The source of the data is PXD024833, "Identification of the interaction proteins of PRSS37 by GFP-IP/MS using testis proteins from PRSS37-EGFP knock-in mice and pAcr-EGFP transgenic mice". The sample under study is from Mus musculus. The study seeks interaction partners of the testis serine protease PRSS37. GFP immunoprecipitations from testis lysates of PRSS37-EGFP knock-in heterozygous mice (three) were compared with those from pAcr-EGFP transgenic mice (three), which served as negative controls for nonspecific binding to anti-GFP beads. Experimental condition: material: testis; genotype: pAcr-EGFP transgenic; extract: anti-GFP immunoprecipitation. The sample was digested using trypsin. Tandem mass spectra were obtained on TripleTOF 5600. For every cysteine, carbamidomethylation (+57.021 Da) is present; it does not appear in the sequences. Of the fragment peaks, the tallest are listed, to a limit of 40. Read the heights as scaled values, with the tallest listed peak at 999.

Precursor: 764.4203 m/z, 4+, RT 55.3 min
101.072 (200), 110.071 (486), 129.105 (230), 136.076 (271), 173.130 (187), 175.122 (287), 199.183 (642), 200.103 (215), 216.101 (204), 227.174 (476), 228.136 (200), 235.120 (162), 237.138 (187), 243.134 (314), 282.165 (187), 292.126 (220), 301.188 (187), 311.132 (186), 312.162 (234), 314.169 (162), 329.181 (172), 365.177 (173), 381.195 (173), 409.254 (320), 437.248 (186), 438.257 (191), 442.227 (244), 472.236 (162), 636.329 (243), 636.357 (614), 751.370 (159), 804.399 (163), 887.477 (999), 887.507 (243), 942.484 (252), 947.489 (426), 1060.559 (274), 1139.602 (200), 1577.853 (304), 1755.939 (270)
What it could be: {"LLEAQVATGGIIDPVHSHRLPVDVAYQR": "90%"}
Chemical formula: C136H220N40O40
Precursor error: +3.6 ppm
Share of listed intensity explained: 63%
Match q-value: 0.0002
Protein match: Plectin (Plec, Q9QXS1)
Protein positions: 3608-3635
Neutral mass: 3053.652 Da
Residues whose order the peaks leave open: E3-D13, P14-V15, H16-R19, P21-V22, V24-Q27
Marked peaks: [(101.072, "immonium Q"), (110.071, "immonium H"), (136.076, "immonium Y"), (175.122, "y1"), (199.183, "a2"), (200.103, "int(AQ)"), (227.174, "b2"), (243.134, "int(LE)"), (292.126, "int(YQ)"), (314.169, "int(LEA)"), (329.181, "int(VATG)"), (381.195, "int(SHR)"), (442.227, "int(LEAQ)"), (636.357, "y5"), (751.370, "y6"), (887.477, "y15 2+"), (947.489, "y8"), (1060.559, "y9"), (1577.853, "y13"), (1755.939, "y15-H2O")]